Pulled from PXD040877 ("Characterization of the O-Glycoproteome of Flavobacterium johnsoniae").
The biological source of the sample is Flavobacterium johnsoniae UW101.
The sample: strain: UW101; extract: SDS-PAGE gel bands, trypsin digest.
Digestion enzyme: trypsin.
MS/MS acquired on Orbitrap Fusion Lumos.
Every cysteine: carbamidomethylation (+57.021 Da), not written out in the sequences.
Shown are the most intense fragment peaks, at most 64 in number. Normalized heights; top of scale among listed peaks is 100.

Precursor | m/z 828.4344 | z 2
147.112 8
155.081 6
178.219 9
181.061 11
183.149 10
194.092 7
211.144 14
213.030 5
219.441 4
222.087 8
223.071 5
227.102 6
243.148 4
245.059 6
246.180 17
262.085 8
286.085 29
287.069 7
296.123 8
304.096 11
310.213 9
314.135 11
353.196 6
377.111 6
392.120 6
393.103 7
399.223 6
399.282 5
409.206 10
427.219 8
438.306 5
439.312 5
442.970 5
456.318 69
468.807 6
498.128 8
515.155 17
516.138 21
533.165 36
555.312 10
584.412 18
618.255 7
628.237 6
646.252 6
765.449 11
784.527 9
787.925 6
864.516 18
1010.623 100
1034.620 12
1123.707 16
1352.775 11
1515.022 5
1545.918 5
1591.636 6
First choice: [Acetyl]-NM[Oxidation]NDLPESIKPIVK
Match confidence: uncertain
Measured neutral mass: 1654.854 Da
Ion assignments:
147.112  y1
246.180  y2
456.318  y4
584.412  y5
784.527  y7
1010.623  y9
1123.707  y10
1352.775  y12
304.096  b2
533.165  b4
646.252  b5
438.306  y4-H2O
286.085  b2-H2O
287.069  b2-NH3
515.155  b4-H2O
516.138  b4-NH3
628.237  b5-H2O
618.255  a5
183.149  int. LP-CO
211.144  int. LP
227.102  int. PE
262.085  int. M[Oxidation]N
296.123  int. PES-H2O
310.213  int. PIV
314.135  int. PES
377.111  int. M[Oxidation]ND
427.219  int. LPES
555.312  int. PESIK